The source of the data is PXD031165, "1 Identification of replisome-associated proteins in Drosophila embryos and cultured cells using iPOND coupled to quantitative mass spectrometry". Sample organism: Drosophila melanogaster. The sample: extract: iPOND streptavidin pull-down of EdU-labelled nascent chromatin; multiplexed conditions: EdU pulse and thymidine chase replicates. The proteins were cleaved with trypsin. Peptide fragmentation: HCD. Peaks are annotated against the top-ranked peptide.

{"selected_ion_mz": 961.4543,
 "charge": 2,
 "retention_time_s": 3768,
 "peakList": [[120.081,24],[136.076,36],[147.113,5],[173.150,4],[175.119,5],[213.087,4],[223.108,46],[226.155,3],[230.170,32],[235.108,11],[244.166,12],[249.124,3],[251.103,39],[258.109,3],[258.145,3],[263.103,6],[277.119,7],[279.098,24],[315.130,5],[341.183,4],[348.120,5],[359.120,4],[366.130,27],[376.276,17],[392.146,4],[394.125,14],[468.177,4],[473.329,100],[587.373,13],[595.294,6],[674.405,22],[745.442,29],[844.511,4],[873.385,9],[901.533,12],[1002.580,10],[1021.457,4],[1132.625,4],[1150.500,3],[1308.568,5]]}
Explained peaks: 376.276 -> y1+ +K[+229.1629] | 473.329 -> y2+ +P | 587.373 -> y3+ +N | 674.405 -> y4+ +S | 745.442 -> y5+ +A | 844.511 -> y6+ +V | 901.533 -> y7+ +G | 1002.580 -> y8+ +T | 251.103 -> b2+ +SY | 366.130 -> b3+ +D | 348.120 -> b3-H2O+ | 223.108 -> a2+ | 235.108 -> internal-DF-CO | 249.124 -> internal-FE-CO | 258.145 -> internal-TGV | 263.103 -> internal-DF | 277.119 -> internal-FE | 279.098 -> internal-YD | 392.146 -> internal-DFE | 394.125 -> internal-DYD | 120.081 -> immonium F | 136.076 -> immonium Y | 230.170 -> whole tag
Peptide candidates:
* SYDYDFETGVASNPK[+229.1629] (prob. 99%)
Modified residues: a TMT 6/10/11-plex tag on K15; Theoretical neutral mass: 1920.8944 Da; Precursor mass error: -0.2 ppm; Intensity explained: 86%; Backbone bonds with an ion: 10 of 14; Order not shown by the fragments: S1-Y2, Y4-E7